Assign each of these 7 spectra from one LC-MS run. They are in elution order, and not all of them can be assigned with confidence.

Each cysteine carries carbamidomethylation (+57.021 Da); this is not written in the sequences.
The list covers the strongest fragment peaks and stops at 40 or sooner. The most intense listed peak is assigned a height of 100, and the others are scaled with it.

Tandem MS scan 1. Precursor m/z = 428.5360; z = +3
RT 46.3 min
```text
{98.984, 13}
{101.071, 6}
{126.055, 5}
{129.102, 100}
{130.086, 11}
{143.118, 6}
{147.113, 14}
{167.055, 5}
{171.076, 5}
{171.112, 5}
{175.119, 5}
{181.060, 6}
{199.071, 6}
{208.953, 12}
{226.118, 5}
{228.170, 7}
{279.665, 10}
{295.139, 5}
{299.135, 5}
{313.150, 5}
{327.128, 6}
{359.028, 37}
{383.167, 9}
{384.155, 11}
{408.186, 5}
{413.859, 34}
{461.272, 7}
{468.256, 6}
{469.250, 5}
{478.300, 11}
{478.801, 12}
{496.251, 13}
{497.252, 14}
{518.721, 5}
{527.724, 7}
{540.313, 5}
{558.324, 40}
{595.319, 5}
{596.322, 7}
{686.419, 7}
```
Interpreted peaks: 129.102 is y1-H2O, 130.086 is y1-NH3, 147.113 is y1, 461.272 is y4, 518.721 is y8-H2O 2+, 527.724 is y8 2+
Matches:
1. KTCICCGEKK	unlikely, 35%
2. TKEEINELNR with a calcium ion in place of two protons (+37.947 Da) (unlocalised)	unlikely, 20%
Different peptides fit this precursor.
Measured neutral mass: 1282.586 Da

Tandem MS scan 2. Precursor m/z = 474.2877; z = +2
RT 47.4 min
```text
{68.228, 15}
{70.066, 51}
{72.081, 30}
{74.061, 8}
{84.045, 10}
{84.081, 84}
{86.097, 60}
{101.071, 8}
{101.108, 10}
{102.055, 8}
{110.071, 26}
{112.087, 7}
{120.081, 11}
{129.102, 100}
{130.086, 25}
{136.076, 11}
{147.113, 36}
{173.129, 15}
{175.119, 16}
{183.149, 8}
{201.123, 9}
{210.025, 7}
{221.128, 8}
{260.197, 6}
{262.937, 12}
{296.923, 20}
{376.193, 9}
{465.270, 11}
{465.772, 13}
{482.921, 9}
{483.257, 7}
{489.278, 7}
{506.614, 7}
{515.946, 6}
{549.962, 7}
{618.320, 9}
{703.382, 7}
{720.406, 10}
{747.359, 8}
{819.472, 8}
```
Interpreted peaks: 72.081 is immonium V, 84.045 is immonium Q-NH3, 84.081 is immonium K-NH3, 86.097 is immonium L/I, 101.071 is immonium Q, 101.108 is a1, 120.081 is immonium F, 129.102 is y1-H2O, 130.086 is y1-NH3, 147.113 is y1, 260.197 is y2, 465.772 is prec-NH3 2+, 703.382 is y6-NH3, 720.406 is y6, 819.472 is y7
Matches:
1. KVQQGFLK	confident, 98%
PTMs: none | Calculated mass: 946.5600 Da | Measured neutral mass: 946.561 Da | Stretches of unproven order: Q3-F6

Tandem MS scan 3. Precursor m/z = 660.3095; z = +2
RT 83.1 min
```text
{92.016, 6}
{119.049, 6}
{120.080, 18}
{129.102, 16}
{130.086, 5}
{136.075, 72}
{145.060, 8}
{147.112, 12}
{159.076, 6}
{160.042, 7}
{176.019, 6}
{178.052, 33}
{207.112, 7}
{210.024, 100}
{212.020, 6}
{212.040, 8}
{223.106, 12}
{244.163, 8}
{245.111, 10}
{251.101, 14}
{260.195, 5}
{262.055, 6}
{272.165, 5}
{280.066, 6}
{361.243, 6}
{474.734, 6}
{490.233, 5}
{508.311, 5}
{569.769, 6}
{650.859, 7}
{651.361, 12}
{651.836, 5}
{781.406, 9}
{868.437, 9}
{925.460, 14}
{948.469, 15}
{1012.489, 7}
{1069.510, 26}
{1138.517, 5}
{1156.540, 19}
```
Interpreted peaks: 129.102 is y1-H2O, 130.086 is y1-NH3, 136.075 is immonium Y, 147.112 is y1, 223.106 is a2, 251.101 is b2, 569.769 is y10-H2O 2+, 1069.510 is y9, 1138.517 is y10-H2O, 1156.540 is y10
Matches:
1. YSESVKEAQEK and a sodium ion in place of a proton (+21.982 Da), position not fixed by the fragments	possible, 40%
Measured neutral mass: 1318.604 Da

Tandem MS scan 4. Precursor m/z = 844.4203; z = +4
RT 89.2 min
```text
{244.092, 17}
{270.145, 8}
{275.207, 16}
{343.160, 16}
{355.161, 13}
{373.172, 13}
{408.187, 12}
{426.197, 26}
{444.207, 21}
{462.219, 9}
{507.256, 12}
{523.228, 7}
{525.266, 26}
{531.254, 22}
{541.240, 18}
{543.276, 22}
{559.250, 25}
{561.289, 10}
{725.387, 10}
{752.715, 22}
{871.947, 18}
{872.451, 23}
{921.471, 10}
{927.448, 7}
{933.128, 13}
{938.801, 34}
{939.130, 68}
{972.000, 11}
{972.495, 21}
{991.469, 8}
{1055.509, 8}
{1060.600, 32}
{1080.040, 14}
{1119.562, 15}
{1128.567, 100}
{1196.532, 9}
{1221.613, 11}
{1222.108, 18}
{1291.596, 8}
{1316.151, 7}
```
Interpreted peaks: -
Matches: unknown
Measured neutral mass: 3373.652 Da

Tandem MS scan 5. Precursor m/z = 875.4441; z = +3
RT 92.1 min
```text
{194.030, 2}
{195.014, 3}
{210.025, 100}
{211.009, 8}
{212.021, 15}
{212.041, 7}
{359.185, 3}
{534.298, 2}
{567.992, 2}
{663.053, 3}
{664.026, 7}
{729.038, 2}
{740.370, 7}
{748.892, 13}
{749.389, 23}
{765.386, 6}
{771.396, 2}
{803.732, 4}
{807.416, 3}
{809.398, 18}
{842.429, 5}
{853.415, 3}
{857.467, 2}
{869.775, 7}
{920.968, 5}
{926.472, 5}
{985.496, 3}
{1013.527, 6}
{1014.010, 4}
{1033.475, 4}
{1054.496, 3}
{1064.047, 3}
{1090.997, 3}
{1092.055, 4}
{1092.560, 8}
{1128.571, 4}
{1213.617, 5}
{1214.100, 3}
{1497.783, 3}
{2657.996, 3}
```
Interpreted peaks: 359.185 is y5 2+, 749.389 is y12 2+, 771.396 is y20 3+, 842.429 is y22 3+, 869.775 is prec-NH3 3+, 920.968 is y15 2+, 1013.527 is y17 2+, 1064.047 is y18 2+, 1092.560 is y19 2+, 1213.617 is y21 2+, 1497.783 is y12
Matches:
1. VVNQGTGKDLDPNN[Deamidated]VIIEQEERR	possible, 40%
2. VVNQGTGKDLDPN[Deamidated]NVIIEQEERR	unlikely, 35%
3. VVNQGTGKDLDPNNVIIEQ[Deamidated]EERR	unlikely, 5%
The site of the modification is ambiguous.
Measured neutral mass: 2623.310 Da

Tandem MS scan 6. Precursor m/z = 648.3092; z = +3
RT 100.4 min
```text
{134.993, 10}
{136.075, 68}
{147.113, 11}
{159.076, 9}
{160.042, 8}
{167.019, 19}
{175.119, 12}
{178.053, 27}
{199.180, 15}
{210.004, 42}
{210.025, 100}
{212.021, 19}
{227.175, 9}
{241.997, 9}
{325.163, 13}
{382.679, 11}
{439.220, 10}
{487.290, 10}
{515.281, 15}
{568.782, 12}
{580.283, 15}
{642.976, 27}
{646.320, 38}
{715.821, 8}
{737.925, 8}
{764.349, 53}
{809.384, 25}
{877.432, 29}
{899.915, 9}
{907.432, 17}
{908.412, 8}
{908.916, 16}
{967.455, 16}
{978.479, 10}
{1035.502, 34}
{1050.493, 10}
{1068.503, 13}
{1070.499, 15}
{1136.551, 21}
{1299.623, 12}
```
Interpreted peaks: -
Matches: unidentified
Measured neutral mass: 1941.906 Da

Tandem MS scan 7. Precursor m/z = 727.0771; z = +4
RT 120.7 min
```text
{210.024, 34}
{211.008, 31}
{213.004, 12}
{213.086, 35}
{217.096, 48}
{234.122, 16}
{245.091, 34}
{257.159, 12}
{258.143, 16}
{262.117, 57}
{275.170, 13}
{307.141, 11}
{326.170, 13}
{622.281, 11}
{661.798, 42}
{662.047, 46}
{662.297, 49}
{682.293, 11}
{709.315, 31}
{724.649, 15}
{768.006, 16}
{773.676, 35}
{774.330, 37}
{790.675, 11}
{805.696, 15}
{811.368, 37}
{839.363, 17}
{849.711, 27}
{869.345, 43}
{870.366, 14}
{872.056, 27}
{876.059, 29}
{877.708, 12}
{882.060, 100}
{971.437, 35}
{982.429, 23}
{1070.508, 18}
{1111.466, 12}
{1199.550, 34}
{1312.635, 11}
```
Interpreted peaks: 234.122 is a2, 245.091 is b2-NH3, 257.159 is y2-H2O, 258.143 is y2-NH3, 262.117 is b2, 275.170 is y2, 326.170 is int. PDI, 661.798 is y22 4+, 662.047 is y22 4+ isotope, 662.297 is y22 4+ 2nd isotope, 724.649 is y18 3+, 773.676 is y19 3+, 811.368 is y20 3+, 839.363 is b21 3+, 849.711 is y21 3+, 877.708 is b22 3+, 882.060 is y22 3+
Matches:
1. FNPDIFSPGVRFPESCQDEVRDQK and a calcium ion in place of two protons (+37.947 Da), position not fixed by the fragments	possible, 40%
Measured neutral mass: 2904.279 Da

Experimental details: The study's record names Homo sapiens and Mus musculus. The enzyme used for digestion was trypsin. For these measurements the instrument was Q Exactive.